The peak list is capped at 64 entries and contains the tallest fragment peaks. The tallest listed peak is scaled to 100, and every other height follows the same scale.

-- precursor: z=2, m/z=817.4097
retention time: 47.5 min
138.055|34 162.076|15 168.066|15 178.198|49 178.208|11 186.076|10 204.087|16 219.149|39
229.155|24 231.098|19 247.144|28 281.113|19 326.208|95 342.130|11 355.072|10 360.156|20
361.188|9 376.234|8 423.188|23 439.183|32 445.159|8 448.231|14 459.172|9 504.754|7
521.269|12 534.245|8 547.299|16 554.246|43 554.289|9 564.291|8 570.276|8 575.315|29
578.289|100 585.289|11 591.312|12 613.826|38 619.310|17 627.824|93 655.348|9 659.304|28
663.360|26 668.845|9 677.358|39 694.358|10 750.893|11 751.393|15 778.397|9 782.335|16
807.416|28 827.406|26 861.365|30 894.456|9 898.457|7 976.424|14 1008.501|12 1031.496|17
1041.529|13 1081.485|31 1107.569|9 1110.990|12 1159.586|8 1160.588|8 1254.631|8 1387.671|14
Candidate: FVNNKGFPHNVVFD (confidence 0.99)
Monoisotopic mass: 1632.8049 Da
Mass error: -0.0 ppm
Intensity explained: 40%
Measured neutral mass: 1632.805 Da
Stretches of unproven order: F1-V2, G6-F7, P8-H9
Peak identities: 219.149 is a2; 247.144 is b2; 281.113 is y2; 361.188 is b3; 448.231 is int(PHNV); 521.269 is b9^2; 547.299 is int(PHNVV); 578.289 is b10^2; 619.310 is b11-NH3^2; 627.824 is b11^2; 668.845 is b12-NH3^2; 677.358 is b12^2; 750.893 is b13^2; 751.393 is b13^2+i; 807.416 is b7; 827.406 is y7; 1031.496 is y9; 1041.529 is b9; 1159.586 is y10; 1160.588 is y10+i; 1254.631 is b11; 1387.671 is y12

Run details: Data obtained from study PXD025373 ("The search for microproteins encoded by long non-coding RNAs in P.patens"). The biological source of the sample is Physcomitrium patens. Sample conditions: material: gametophore; extract: endogenous peptides. These peptides were analyzed without prior protease digestion. Data were collected with HCD fragmentation on Q Exactive HF.